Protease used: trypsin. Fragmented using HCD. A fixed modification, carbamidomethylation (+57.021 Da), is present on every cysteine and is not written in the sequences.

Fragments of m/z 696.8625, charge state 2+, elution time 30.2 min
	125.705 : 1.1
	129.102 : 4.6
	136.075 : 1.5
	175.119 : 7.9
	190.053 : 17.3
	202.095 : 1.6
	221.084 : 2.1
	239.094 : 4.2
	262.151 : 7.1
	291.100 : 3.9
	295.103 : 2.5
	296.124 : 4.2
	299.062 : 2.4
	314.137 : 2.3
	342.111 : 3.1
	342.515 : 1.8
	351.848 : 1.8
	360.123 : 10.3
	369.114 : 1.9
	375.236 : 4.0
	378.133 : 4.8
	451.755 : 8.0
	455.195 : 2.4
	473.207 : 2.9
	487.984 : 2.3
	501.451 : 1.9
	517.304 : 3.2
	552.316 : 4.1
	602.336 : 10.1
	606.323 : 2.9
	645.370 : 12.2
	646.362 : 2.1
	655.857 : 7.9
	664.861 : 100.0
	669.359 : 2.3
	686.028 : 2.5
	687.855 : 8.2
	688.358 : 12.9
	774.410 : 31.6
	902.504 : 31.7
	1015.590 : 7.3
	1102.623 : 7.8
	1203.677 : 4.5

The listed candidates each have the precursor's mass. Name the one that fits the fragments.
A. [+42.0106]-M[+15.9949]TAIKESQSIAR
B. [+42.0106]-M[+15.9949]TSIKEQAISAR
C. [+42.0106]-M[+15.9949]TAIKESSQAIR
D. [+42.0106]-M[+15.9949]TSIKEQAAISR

[+42.0106]-M[+15.9949]TSIKEQAAISR, listed as D. A count of matched b and y ions gives 6 for A, 13 for B, 6 for C and 15 for D.

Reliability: 0.99
Peak assignments:
664.861	precursor-CH4SO++
902.504	y8+
774.410	y7+
190.053	b1+
688.358	precursor-H2O++ iso1
645.370	y6+
360.123	b3-H2O+
602.336	y11++
687.855	precursor-H2O++
451.755	y8++
175.119	y1+
1102.623	y10+
1015.590	y9+
262.151	y2+
378.133	b3+
1203.677	y11+
375.236	y3+
291.100	b2+
517.304	y5+
473.207	b4-H2O+
314.137	b3-CH4SO+